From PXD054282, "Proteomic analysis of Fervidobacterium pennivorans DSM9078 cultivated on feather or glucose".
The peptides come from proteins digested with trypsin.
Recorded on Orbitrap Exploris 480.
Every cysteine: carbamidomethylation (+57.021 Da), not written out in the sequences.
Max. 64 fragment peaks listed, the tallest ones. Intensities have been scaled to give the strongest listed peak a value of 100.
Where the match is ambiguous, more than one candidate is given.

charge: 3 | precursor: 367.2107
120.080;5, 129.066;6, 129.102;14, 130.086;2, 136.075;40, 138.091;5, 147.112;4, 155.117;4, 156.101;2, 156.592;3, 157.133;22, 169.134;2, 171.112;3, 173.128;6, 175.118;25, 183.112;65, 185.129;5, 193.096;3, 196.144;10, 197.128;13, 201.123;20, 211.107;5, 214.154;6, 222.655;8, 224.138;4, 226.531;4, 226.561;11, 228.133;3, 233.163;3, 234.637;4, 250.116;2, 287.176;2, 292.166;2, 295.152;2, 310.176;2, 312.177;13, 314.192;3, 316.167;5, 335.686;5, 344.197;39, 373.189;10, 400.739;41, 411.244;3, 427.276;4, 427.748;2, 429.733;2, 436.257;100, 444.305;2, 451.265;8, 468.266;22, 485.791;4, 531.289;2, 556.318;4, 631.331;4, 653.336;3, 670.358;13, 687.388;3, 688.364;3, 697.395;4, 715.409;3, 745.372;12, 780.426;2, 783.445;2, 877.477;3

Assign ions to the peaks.
ion	m/z
AL-CO internal	157.133
VA internal	171.112
y1	175.118
AL internal	185.129
a2	201.123
b2-H2O	211.107
y3²⁺	222.655
LN internal	228.133
y4²⁺	287.176
y2-NH3	314.192
y5-NH3²⁺	335.686
y5²⁺	344.197
y6²⁺	400.739
y3-NH3	427.276
y7-NH3²⁺	427.748
y7²⁺	436.257
y3	444.305
y8²⁺	485.791
y4-NH3	556.318
y5-NH3	670.358
y5	687.388
y6-NH3	783.445

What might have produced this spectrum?
EVALNELRR (confidence 99%)
Probably co-isolated: QILGGYGVHR (3+), giving y2 312.177, y3 411.244, y4 468.266, y5 631.331, y7 745.372